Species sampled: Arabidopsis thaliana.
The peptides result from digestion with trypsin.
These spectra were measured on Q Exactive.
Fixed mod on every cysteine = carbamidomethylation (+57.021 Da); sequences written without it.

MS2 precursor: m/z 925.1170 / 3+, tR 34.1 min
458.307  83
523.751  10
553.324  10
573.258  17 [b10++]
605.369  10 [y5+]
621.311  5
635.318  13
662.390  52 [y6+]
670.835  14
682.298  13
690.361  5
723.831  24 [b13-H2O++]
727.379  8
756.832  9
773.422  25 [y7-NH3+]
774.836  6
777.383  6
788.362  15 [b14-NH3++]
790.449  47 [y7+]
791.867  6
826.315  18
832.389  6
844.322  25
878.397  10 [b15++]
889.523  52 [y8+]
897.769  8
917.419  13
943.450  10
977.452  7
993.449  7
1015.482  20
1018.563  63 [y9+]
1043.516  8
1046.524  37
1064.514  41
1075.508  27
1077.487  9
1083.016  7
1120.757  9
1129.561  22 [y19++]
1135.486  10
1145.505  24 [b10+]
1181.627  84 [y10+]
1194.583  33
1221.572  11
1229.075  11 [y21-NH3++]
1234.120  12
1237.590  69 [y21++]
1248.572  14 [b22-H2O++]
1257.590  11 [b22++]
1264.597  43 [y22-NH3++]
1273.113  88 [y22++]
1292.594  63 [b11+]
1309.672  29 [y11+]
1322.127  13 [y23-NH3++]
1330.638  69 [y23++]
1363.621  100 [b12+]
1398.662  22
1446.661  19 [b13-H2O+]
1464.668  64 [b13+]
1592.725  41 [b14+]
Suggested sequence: IDASEETNREFATQYEVQGFPTIK (0.99)
Modified residues: none
Formula: C122H185N31O43
Precursor error: +1.8 ppm
Cleavages seen: 15 of 23
Neutral mass: 2772.329 Da
Order not shown by the fragments: S4-E5, E6-E10, F20-T22, I23-K24